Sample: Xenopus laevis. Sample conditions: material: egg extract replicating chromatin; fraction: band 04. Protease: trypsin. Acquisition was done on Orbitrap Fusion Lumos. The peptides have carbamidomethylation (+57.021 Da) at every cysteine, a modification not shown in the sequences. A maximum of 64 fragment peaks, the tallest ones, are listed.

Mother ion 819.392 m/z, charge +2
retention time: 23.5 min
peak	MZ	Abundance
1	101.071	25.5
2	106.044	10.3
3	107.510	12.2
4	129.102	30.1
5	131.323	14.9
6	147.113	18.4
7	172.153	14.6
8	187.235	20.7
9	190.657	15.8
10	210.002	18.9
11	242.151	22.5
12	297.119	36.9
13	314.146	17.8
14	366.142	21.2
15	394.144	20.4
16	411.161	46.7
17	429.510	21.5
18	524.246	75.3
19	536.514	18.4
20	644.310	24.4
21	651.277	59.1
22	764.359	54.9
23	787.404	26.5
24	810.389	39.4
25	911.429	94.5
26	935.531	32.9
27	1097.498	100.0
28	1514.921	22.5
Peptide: QGQNLWFLCDTQK
Conf.: 99%
Other possibilities: none close
Modifications: only the fixed ones | Theoretical neutral mass: 1636.7668 Da | Share of listed intensity explained: 54% | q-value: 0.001 | Order not shown by the fragments: Q1-Q3, N4-W6, C9-Q12
Assignments: 101.071: a1 | 129.102: y1-H2O | 147.113: y1 | 297.119: b3-NH3 | 314.146: b3 | 411.161: b4-NH3 | 524.246: b5-NH3 | 651.277: y5 | 764.359: y6 | 810.389: precursor-H2O^2 | 911.429: y7